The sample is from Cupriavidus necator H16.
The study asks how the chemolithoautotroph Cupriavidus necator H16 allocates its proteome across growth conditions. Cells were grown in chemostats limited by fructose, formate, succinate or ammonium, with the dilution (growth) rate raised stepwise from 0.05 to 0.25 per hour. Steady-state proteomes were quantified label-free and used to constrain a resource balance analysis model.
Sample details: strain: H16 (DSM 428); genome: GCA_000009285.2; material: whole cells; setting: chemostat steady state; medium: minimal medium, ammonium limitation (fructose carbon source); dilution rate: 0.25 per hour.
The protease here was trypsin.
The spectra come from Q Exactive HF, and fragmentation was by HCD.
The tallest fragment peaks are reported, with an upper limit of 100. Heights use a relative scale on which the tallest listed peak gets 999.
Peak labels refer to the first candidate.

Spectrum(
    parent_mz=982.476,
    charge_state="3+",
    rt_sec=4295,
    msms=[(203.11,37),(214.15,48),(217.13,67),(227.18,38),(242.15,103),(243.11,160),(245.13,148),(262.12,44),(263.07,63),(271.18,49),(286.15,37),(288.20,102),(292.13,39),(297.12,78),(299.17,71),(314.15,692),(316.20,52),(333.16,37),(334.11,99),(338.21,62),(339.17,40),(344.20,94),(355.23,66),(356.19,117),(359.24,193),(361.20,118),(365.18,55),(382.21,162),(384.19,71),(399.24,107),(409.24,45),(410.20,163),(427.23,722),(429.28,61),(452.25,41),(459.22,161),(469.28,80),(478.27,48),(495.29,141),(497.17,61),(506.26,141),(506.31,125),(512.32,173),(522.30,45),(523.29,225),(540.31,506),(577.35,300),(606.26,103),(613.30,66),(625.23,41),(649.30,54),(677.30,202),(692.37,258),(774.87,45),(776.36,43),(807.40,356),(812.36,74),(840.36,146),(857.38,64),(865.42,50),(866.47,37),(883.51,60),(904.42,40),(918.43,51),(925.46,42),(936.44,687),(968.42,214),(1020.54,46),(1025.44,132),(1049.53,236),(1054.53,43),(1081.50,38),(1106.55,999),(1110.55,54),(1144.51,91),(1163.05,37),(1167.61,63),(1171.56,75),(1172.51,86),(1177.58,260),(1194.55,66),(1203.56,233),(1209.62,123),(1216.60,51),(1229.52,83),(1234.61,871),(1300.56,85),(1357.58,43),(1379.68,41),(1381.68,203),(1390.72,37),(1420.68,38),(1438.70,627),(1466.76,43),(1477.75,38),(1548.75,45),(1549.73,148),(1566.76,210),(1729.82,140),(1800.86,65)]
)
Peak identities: internal QL-CO at 214.15; internal PF-CO at 217.13; internal LL at 227.18; internal QL at 242.15; internal NQ at 243.11; internal PF at 245.13; internal GFG at 262.12; internal DM[Oxidation] at 263.07; y2-NH3 at 271.18; a3 at 286.15; y2 at 288.20; internal YQ at 292.13; b3-NH3 at 297.12; internal GAGL at 299.17; b3 at 314.15; internal QGF at 333.16; internal DM[Oxidation]A at 334.11; internal PFV at 344.20; internal QLL at 355.23; internal NQL at 356.19; y3 at 359.24; a4 at 399.24; b4-NH3 at 410.20; b4 at 427.23; internal PFVD at 459.22; internal NQLL at 469.28; internal DM[Oxidation]AY at 497.17; y4 at 506.31; a5 at 512.32; b5-H2O at 522.30; b5-NH3 at 523.29; b5 at 540.31; y5 at 577.35; internal PFVDM[Oxidation] at 606.26; internal PFVDM[Oxidation]A at 677.30; y6 at 692.37; y15-H2O++ at 774.87; y7 at 807.40; b8-NH3 at 866.47; b8 at 883.51; y8-H2O at 918.43; y8 at 936.44; y9 at 1049.53; y20++ at 1081.50; y10 at 1106.55; y22-CH4SO++ at 1171.56; y11 at 1177.58; y22-H2O++ at 1194.55; y22++ at 1203.56; b11 at 1216.60; y12 at 1234.61; y13 at 1381.68; y14-H2O at 1420.68; y14 at 1438.70; y15-H2O at 1548.75; y15-NH3 at 1549.73; y15 at 1566.76; y16 at 1729.82; y17 at 1800.86
Top candidate: ANQLLPFVDM[Oxidation]AYQGFGAGLEDDAFAIR
Certainty: high
Explained intensity: 79% | Backbone bonds with an ion: 21 of 26 | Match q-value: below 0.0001 | Protein: Aspartate/tyrosine/aromatic aminotransferase (tyrB2, Q0K2A2) | Stretches of unproven order: A1-Q3, P6-F7, D9-M10, I26-R27